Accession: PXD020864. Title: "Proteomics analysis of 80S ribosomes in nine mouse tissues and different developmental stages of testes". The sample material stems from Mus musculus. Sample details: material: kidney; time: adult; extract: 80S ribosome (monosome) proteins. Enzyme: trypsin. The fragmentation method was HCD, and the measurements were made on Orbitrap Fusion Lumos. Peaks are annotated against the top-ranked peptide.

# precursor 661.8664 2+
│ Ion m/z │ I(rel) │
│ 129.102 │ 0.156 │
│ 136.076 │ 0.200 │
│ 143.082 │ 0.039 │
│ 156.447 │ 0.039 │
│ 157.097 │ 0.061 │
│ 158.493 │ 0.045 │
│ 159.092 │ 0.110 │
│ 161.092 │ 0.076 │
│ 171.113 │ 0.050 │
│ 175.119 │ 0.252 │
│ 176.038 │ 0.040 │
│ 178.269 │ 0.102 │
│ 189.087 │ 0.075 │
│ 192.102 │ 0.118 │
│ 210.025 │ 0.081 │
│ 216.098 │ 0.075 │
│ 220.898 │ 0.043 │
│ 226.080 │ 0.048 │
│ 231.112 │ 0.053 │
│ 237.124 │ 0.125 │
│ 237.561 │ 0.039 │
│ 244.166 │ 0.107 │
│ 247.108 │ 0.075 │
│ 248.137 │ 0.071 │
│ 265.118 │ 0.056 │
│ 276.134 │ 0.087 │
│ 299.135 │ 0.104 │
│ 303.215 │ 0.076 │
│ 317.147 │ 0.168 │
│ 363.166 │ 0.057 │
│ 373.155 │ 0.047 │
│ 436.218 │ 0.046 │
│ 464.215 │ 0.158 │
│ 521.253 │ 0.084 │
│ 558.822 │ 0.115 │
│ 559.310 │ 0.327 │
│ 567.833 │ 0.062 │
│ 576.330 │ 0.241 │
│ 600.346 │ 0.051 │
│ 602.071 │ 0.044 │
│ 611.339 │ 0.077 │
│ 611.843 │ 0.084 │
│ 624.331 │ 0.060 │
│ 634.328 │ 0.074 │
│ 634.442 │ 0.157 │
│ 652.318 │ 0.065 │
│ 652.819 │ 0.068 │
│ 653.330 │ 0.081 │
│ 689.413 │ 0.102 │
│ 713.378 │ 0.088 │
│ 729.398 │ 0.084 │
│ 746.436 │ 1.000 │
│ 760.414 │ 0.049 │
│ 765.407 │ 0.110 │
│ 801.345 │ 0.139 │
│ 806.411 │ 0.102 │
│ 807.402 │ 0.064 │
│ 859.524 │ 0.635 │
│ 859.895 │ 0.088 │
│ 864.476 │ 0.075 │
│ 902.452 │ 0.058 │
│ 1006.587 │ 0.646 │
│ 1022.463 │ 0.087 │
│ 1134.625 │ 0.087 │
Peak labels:
m/z 161.09: a(2)
m/z 171.11: internal LG
m/z 175.12: y(1)
m/z 189.09: b(2)
m/z 216.10: internal SQ
m/z 248.14: internal QF-CO
m/z 276.13: internal QF
m/z 299.14: b(3)-H2O
m/z 303.22: y(2)
m/z 317.15: b(3)
m/z 363.17: internal SQF
m/z 436.22: a(4)
m/z 464.22: b(4)
m/z 559.31: y(4)-NH3
m/z 567.83: y(9)++
m/z 576.33: y(4)
m/z 611.34: y(10)++
m/z 611.84: y(10)++ M+1
m/z 634.33: b(6)
m/z 689.41: y(5)
m/z 729.40: b(7)-H2O
m/z 746.44: y(6)
m/z 859.52: y(7)
m/z 1006.59: y(8)
Proposed peptide: TSQFLGIC[+57.0215]IKR, confident
Elemental formula: C58H99N17O16S
Calculated mass: 1321.7176 Da
Precursor mass error: +0.5 ppm
Cleavages seen: 9 of 10
From protein: Large ribosomal subunit protein bL19m (Mrpl19, Q9D338)
Protein positions: 130-140
Neutral mass: 1321.718 Da
Order not fixed by the main ion series: C8-I9